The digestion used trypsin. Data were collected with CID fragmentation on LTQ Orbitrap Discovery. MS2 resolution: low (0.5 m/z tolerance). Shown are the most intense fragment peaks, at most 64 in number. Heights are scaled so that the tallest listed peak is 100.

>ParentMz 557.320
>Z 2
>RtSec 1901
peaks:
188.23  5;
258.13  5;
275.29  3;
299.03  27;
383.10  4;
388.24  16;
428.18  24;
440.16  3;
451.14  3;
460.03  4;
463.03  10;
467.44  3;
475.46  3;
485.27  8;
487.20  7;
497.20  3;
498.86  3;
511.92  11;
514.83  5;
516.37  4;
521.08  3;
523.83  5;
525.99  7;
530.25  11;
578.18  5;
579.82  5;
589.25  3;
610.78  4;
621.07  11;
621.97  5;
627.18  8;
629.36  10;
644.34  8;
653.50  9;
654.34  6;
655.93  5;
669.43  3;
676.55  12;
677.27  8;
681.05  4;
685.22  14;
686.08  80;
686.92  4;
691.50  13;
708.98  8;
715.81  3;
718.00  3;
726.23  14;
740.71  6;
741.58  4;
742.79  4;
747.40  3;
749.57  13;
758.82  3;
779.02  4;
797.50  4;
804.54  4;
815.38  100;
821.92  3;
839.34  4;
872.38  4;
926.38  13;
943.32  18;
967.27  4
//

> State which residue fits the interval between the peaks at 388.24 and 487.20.
The spacing comes out at 98.96. That corresponds to valine (V), residue mass 99.07.

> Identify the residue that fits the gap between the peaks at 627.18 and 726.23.
It works out to 99.05, which fits valine (V) (residue mass 99.07).

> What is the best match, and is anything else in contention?
(cam)-IQEGAAVLQK - probable

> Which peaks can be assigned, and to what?
388.24 = y3; 487.20 = y4; 629.36 = y6; 686.08 = y7; 815.38 = y8; 943.32 = y9; 299.03 = b2; 428.18 = b3; 485.27 = b4; 627.18 = b6; 726.23 = b7; 839.34 = b8; 967.27 = b9; 258.13 = y2-NH3; 926.38 = y9-NH3; 686.92 = y7+i

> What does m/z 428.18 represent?
It is b3 at m/z 428.18: the first 3 residues (IQE), charge 1+.

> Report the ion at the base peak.
The peak at m/z 815.38 belongs to y8, i.e. the last 8 residues (EGAAVLQK), charge 1+.

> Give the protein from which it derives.
ADP-ribosylation factor 4 (Arf4, P61750), residues 100 to 109.

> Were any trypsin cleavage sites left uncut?
None.